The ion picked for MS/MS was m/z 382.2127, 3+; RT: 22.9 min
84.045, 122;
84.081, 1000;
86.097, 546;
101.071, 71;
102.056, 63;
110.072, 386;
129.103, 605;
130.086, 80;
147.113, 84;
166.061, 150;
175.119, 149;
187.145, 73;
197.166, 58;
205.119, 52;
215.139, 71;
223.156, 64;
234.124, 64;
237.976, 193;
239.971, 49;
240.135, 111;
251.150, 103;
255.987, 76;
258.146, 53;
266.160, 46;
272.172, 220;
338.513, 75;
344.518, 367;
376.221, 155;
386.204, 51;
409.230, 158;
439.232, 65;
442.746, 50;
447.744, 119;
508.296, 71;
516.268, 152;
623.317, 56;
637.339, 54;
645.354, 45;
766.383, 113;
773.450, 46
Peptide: IHKELDHPR
P(correct): 99%
Mods: none
Formula: C50H81N17O14
Calculated monoisotopic mass: 1143.6149 Da
Precursor mass error: +1.2 ppm
Intensity explained: 62%
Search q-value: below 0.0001
Measured neutral mass: 1143.616 Da
Order not shown by the fragments: L5-D6
Assignments: 84.045 = imm(E-H2O), 84.081 = imm(K-NH3), 86.097 = imm(L/I), 102.056 = imm(E), 110.072 = imm(H), 175.119 = y1, 205.119 = y3++, 223.156 = a2, 251.150 = b2, 272.172 = y2, 344.518 = y8+++, 409.230 = y3, 439.232 = y7-NH3++, 447.744 = y7++, 516.268 = y8++, 637.339 = y5, 766.383 = y6

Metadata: Species in the dataset: Homo sapiens and Mus musculus. The enzyme used for digestion was trypsin. MS instrument: Q Exactive.